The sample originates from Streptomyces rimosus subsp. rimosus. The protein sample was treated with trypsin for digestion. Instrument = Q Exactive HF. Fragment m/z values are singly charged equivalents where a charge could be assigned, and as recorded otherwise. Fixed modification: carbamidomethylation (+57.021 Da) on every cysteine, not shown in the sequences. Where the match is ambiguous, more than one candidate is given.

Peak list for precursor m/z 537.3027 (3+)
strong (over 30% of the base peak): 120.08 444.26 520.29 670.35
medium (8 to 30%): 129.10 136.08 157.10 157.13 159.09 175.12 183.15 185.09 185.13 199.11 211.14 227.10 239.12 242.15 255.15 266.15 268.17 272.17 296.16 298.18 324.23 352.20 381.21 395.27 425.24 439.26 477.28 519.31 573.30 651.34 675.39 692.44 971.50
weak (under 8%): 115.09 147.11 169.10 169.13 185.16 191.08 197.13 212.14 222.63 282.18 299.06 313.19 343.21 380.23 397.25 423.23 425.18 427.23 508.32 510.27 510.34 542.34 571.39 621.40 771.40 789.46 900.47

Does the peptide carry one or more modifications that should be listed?
None.

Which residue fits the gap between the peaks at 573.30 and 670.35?
Peak-to-peak difference 97.05; matches proline (P), residue mass 97.05.

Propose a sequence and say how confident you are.
SPIPLLAFTPEPATR
Confidence: very strong

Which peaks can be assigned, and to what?
immonium F = 120.08; a2 = 157.10; internal-LA-CO = 157.13; internal-PA = 169.10; y1 = 175.12; internal-PI-CO = 183.15; b2 = 185.09; internal-LA = 185.13; internal-TP = 199.11; internal-PI = 211.14; y4++ = 222.63; internal-PE = 227.10; b3 = 298.18; internal-IPL = 324.23; internal-PLLA = 395.27; y4-NH3 = 427.23; y4 = 444.26; b5 = 508.32; internal-PLLAF = 542.34; y5 = 573.30; b6 = 621.40; y6 = 670.35; b7 = 692.44; y7 = 771.40; y8-H2O = 900.47; y9-H2O = 971.50